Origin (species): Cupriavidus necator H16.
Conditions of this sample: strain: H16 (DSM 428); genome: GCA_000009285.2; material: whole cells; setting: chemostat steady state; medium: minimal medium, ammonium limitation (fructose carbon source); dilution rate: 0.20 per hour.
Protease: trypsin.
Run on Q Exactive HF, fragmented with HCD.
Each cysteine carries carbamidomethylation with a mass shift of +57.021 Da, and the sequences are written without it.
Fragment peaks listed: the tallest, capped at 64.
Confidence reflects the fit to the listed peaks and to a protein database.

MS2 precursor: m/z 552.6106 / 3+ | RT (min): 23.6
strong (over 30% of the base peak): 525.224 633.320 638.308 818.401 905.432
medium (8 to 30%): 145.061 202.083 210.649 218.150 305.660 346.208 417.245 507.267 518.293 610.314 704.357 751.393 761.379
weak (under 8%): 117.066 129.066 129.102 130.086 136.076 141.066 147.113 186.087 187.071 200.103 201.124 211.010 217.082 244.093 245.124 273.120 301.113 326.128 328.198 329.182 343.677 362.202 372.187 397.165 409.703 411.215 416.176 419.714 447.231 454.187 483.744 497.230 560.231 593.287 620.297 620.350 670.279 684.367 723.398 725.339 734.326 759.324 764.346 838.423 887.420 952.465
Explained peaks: 147.11 y(1), 218.15 y(2), 346.21 y(3), 417.25 y(4), 518.29 y(5), 633.32 y(6), 704.36 y(7), 761.38 y(8), 818.40 y(9), 409.70 y(9)++, 905.43 y(10), 326.13 b(3), 397.17 b(4), 454.19 b(5), 525.22 b(6), 638.31 b(7), 751.39 b(8), 838.42 b(9), 419.71 b(9)++, 952.47 b(11), 620.30 b(14)++, 129.10 y(1)-H2O, 130.09 y(1)-NH3, 201.12 y(2)-NH3, 328.20 y(3)-H2O, 329.18 y(3)-NH3, 343.68 y(7)-H2O++, 372.19 y(8)-H2O++, 887.42 y(10)-H2O, 497.23 a(6), 610.31 a(7), 723.40 a(8), 117.07 int SG-CO, 129.07 int AG, 145.06 int SG, 186.09 int GGA, 187.07 int AD, 200.10 int AQ, 202.08 int SGG, 217.08 int DT, 244.09 int GAD, 273.12 int SGGA, 301.11 int GGAD, 416.18 int DTAQ
What it could be: {"MGHAGALISGGADTAQAK": "secure"}
Mods: none | Chemical formula: C68H114N22O24S | Monoisotopic mass: 1654.8097 Da | Bond coverage: 15 of 17 | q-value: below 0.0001 | Organism: Cupriavidus necator | Measured neutral mass: 1654.810 Da | Order taken from the database: M1-H3